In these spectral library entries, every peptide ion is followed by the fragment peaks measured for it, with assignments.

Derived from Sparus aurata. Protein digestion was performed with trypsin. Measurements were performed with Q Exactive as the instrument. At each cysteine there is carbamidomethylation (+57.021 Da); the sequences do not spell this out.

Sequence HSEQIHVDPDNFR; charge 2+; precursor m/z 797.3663
110.071 / 277 <Imm-H>
112.087 / 80 <Imm-R-NH3>
115.050 / 115
115.087 / 141
129.102 / 116
136.075 / 83
143.081 / 77
175.119 / 440 <y1+>
225.097 / 154 <b2+>
244.092 / 412
261.155 / 75
271.139 / 51
286.151 / 68
289.096 / 62
315.165 / 103
343.160 / 176
354.139 / 57 <b3+>
436.229 / 229 <y3+>
480.234 / 331
482.198 / 169 <b4+>
546.278 / 59
567.287 / 113 <a5+>
595.282 / 155 <b5+>
632.297 / 161
648.308 / 999 <y5+>
667.309 / 52
675.820 / 354
704.344 / 52 <a6+>
716.319 / 51
728.842 / 82 <y12++>
731.367 / 148
732.341 / 75 <b6+>
751.856 / 56
752.359 / 63
763.329 / 118 <y6+>
776.350 / 67
779.850 / 55
786.329 / 71
788.362 / 143 <precursor-H2O++>
788.857 / 313 <precursor-NH3++>
791.366 / 198
803.358 / 472
831.406 / 61 <b7+>
844.450 / 71
862.403 / 124 <y7+>
886.388 / 52
928.427 / 59 <b8-H2O+>
942.435 / 136
946.436 / 203 <b8+>
999.462 / 268 <y8+>
1004.481 / 80
1071.476 / 160
1105.468 / 65
1112.547 / 74 <y9+>
1132.535 / 172
1231.610 / 56
1234.537 / 266
1263.555 / 63
1291.548 / 91
1369.645 / 54 <y11+>
1391.620 / 67
1419.606 / 129
1437.617 / 57
1438.616 / 61
Confidence: high, 90%

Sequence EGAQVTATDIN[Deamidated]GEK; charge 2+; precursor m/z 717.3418
101.071 / 451 <Imm-Q>
110.496 / 221
129.102 / 570 <y1-H2O+>
130.086 / 291 <y1-NH3+>
136.076 / 228
138.356 / 210
147.112 / 436 <y1+>
161.494 / 205
169.097 / 424
175.119 / 304
183.113 / 282
185.396 / 209
201.123 / 208
201.485 / 233
240.097 / 295 <b3-H2O+>
244.139 / 240
257.125 / 331 <internal GAQ>
257.572 / 191
273.579 / 218
278.029 / 197
282.874 / 273
332.144 / 257
333.177 / 372 <y3+>
366.673 / 209
386.165 / 462 <b4+>
391.645 / 233
392.828 / 233
395.789 / 207
422.412 / 236
439.981 / 279
441.161 / 324
441.992 / 299
448.202 / 668 <y4+>
459.167 / 266
469.066 / 223
561.287 / 529 <y5+>
592.181 / 242
676.316 / 363 <y6+>
777.359 / 685 <y7+>
802.443 / 320
831.401 / 302
919.394 / 351
949.447 / 999 <y9+>
1048.516 / 385 <y10+>
1123.917 / 290
Confidence: very high, 99%